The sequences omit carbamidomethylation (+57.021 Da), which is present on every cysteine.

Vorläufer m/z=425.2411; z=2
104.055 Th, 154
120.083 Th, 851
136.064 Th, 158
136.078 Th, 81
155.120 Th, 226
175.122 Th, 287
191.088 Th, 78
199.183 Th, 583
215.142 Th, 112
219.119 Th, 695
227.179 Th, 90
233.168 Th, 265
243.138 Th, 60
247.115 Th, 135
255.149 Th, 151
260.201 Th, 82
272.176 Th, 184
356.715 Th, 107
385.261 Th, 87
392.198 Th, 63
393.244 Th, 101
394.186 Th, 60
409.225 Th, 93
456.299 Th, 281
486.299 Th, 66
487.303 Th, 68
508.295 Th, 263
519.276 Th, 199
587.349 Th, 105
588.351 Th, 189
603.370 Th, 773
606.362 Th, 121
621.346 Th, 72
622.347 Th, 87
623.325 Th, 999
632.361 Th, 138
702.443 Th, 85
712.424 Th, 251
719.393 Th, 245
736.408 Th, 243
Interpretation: M[+15.9949]VFAIPR
Confidence: confident
Mods: oxidation on M1; Formula: C39H64N10O9S; Theoretical neutral mass: 848.4578 Da; Precursor mass error: +11.5 ppm; Matched intensity: 43%; Bonds covered: 6 of 6; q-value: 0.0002; Measured neutral mass: 848.468 Da; Residues the ladder does not order: none
What each peak is: 120.083 [Imm-F], 603.370 [y5], 219.119 [a2], 175.122 [y1], 456.299 [y4], 272.176 [y2], 104.055 [Imm-M], 255.149 [y2-17], 247.115 [b2], 393.244 [precursor-64^2+], 385.261 [y3], 702.443 [y6], 394.186 [b3]

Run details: Experimental condition: material: bacterial cells; medium: meat simulation medium; time: exponential growth phase. Peptides were generated by digestion with trypsin. Spectra were acquired by HCD fragmentation; the instrument was Q Exactive HF-X.